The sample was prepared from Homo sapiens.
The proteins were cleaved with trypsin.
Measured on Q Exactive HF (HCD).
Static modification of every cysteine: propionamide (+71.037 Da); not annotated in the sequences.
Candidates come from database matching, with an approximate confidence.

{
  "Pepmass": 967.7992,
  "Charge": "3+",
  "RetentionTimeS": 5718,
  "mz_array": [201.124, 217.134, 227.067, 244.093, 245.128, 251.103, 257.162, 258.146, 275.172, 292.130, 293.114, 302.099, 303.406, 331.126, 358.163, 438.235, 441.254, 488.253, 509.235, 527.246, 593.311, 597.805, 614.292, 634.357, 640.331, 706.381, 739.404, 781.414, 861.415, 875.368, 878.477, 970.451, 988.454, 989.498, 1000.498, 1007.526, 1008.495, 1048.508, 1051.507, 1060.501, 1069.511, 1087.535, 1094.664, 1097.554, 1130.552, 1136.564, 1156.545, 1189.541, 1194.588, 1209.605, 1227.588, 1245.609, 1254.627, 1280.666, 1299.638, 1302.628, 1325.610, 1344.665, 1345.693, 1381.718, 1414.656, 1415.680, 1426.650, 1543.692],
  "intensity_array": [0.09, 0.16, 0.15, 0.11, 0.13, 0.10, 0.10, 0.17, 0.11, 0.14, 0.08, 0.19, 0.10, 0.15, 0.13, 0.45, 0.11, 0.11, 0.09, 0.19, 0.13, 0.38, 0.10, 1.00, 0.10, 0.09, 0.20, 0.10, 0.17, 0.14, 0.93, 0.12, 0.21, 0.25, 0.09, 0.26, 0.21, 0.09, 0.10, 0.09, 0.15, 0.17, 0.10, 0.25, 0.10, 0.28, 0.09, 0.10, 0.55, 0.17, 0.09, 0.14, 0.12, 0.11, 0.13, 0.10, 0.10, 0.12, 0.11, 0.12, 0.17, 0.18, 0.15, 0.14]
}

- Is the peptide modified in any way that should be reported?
  No, none.

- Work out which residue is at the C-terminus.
  K = lysine.

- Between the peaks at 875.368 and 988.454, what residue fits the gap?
  Measured gap 113.086 versus residue mass 113.084: a match to leucine or isoleucine (L/I).

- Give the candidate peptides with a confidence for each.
  SSSSPGGSLDLVSALEDYEEPFPVYQK - 0.99

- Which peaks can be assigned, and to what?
  275.17  y2 +QK
438.24  y3 +Y
634.36  y5 +PV
781.41  y6 +F
878.48  y7 +P
1007.53  y8 +E
1136.56  y9 +E
1299.64  y10 +Y
1414.66  y11 +D
1543.69  y12 +E
875.37  b10
988.45  b11 +L
1087.54  b12 +V
1245.61  b14 +SA
257.16  y2-H2O
258.15  y2-NH3
989.50  y8-H2O
244.09  b3-H2O
331.13  b4-H2O
970.45  b11-H2O
1069.51  b12-H2O
1156.55  b13-H2O
1227.59  b14-H2O
201.12  internal SL
217.13  internal PF-CO
245.13  internal PF
292.13  internal YQ
293.11  internal YE
358.16  internal LED
488.25  internal PVYQ
527.25  internal PGGSLD

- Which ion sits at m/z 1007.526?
  Assignment for m/z 1007.526: y8, i.e. the last 8 residues (EPFPVYQK), charge 1+.

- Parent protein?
  IQCJ-SCHIP1 readthrough transcript protein (IQCJ-SCHIP1, B3KU38), residues 136 to 162; it is shared, with other genes numbering 1.